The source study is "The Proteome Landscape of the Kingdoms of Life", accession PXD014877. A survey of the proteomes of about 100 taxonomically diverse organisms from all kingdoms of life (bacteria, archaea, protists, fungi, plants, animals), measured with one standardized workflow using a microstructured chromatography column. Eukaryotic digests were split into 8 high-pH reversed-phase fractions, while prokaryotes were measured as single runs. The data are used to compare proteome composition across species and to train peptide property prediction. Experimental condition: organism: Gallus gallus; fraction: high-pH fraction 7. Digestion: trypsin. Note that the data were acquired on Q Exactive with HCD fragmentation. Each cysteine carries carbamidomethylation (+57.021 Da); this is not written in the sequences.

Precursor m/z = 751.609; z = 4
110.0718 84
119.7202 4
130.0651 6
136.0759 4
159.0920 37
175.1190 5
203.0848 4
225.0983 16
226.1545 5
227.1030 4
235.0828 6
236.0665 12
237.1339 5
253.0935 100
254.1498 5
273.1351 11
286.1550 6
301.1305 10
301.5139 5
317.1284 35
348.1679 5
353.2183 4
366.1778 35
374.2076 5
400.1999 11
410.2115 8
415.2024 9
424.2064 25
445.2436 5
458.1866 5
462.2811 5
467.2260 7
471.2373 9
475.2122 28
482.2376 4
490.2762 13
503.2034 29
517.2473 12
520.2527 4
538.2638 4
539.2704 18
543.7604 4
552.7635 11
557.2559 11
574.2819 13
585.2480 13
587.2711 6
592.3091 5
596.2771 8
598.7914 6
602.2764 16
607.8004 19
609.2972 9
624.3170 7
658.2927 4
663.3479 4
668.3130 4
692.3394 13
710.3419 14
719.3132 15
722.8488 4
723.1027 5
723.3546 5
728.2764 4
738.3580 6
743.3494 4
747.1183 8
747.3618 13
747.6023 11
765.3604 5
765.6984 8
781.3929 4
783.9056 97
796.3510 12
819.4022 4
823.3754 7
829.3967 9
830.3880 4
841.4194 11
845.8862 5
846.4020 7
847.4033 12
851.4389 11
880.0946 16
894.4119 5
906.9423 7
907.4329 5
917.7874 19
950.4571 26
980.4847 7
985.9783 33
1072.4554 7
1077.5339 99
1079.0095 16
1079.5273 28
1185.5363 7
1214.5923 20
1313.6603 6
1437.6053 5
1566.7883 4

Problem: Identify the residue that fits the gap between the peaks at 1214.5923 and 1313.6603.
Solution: It works out to 99.0680, which fits valine (V) (residue mass 99.0684).

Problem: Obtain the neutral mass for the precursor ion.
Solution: In daltons, 3002.407, from (m/z − 1.00728) × 4.

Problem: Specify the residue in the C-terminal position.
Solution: Arginine, symbol R.

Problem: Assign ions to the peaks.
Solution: y1 = 175.1190 | y6 = 624.3170 | y7 = 738.3580 | y8 = 851.4389 | y9 = 980.4847 | y10 = 1077.5339 | y10++ = 539.2704 | y11 = 1214.5923 | y11++ = 607.8004 | y12 = 1313.6603 | y15 = 1566.7883 | y15++ = 783.9056 | y16++ = 841.4194 | y17++ = 906.9423 | y18++ = 950.4571 | y19++ = 985.9783 | y20++ = 1079.0095 | y21+++ = 765.3604 | y24+++ = 846.4020 | y25+++ = 880.0946 | y26+++ = 917.7874 | y27++++ = 722.8488 | b2 = 253.0935 | b3 = 366.1778 | b4 = 467.2260 | b5 = 538.2638 | b6 = 609.2972 | b7 = 710.3419 | b8 = 847.4033 | b8++ = 424.2064 | b9++ = 517.2473 | b10++ = 552.7635 | b11++ = 596.2771 | b13 = 1437.6053 | b13++ = 719.3132 | b15++ = 796.3510 | b16++ = 845.8862 | y9-NH3++ = 482.2376 | y11-H2O++ = 598.7914 | b2-H2O = 235.0828 | b3-H2O = 348.1679 | b5-H2O = 520.2527 | b7-H2O = 692.3394 | b8-H2O = 829.3967 | b8-H2O++ = 415.2024 | b10-H2O++ = 543.7604 | b11-H2O++ = 587.2711 | a2 = 225.0983 | parent-H2O++++ = 747.1183 | parent-NH3++++ = 747.3618 | int(PE) = 227.1030 | int(VH) = 237.1339 | int(PGV) = 254.1498 | int(PGVV) = 353.2183 | int(PGVVH) = 490.2762 | imm H = 110.0718 | imm Y = 136.0759 | imm W = 159.0920 | y27++++ 13C = 723.1027 | y27++++ 13C2 = 723.3546 | y21+++ 13C = 765.6984

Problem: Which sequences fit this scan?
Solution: DHLTAATHWASMDPGVVHPELNGAAYSR
ID confidence: 0.99